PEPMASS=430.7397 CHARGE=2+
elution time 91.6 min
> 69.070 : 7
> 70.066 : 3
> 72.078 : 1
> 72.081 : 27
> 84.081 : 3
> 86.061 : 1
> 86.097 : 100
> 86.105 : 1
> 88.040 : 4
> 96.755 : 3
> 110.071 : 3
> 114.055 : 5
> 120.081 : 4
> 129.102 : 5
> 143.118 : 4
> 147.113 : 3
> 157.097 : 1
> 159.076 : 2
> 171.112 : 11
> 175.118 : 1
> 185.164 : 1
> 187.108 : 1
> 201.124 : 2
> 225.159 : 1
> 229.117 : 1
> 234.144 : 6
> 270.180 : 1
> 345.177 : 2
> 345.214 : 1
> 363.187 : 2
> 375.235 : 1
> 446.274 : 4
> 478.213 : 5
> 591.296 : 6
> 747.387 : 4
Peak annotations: y1 +K = 147.113, y2 +S = 234.144, y3 +E = 363.187, y4 +D = 478.213, y5 +L = 591.296, y7 +GV = 747.387, b2 +IG = 171.112, b3 +V = 270.180, y1-H2O = 129.102, y3-H2O = 345.177, a2 = 143.118, internal GV = 157.097, internal LD-CO = 201.124, internal LD = 229.117, immonium V = 72.081, immonium K-NH3 = 84.081, immonium L/I = 86.097, immonium D = 88.040
Ranked matches: {"IGVLDESK": 0.99}
Modifications: none | Molecular formula: C37H65N9O14 | Precursor error: -0.3 ppm | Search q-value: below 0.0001 | Protein: Small ribosomal subunit protein uS4 (TRIADDRAFT_35517, B3RPS2) | Location: 81-88 | Precursor neutral mass: 859.465 Da

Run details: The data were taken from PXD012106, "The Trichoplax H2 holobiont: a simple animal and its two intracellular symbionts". The material is from Trichoplax sp. H2. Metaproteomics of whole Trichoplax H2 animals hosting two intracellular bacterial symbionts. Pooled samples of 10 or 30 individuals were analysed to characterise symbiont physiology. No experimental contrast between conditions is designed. Experimental condition: material: whole animals. Digestion protease: trypsin. Tandem mass spectra were obtained on Q Exactive by means of HCD fragmentation.